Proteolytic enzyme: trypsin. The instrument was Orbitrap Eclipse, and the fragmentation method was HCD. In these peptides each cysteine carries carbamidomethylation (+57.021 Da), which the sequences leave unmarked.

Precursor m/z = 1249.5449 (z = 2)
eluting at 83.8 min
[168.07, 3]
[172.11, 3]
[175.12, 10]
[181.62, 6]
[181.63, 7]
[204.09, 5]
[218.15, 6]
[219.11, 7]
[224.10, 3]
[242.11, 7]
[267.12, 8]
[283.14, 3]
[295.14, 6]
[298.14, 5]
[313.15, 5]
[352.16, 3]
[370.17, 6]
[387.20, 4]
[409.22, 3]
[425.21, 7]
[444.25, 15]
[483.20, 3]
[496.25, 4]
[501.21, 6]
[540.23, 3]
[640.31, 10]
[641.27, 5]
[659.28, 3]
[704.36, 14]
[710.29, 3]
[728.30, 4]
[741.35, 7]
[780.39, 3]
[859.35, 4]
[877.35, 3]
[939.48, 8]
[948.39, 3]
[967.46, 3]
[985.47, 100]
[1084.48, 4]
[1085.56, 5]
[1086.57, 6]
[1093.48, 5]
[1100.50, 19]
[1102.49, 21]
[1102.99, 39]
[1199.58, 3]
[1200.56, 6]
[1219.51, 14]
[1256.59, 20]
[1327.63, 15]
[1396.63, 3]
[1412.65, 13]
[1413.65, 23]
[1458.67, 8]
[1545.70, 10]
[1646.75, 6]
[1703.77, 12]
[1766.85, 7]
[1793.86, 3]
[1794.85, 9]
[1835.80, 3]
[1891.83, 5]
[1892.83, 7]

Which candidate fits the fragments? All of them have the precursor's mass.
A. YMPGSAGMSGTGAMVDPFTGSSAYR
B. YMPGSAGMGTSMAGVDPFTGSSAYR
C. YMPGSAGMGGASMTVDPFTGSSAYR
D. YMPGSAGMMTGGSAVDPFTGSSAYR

Option B.

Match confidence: almost certain
Labelled peaks: y1 (175.12); internal-PGS-H2O (224.10); internal-PGS (242.11); a2 (267.12); internal-PGSA (313.15); internal-PGSAG (370.17); y3 (409.22); y4 (496.25); internal-PGSAGM (501.21); y6 (640.31); y7 (741.35); y9-H2O (967.46); y9 (985.47); y23-H2O++ (1093.48); y10 (1100.50); y23++ (1102.49); y23++ iso1 (1102.99); y11 (1199.58); y12 (1256.59); y13 (1327.63); y14 (1458.67); y15 (1545.70); y16 (1646.75); y17 (1703.77); y19 (1891.83); y19 iso1 (1892.83)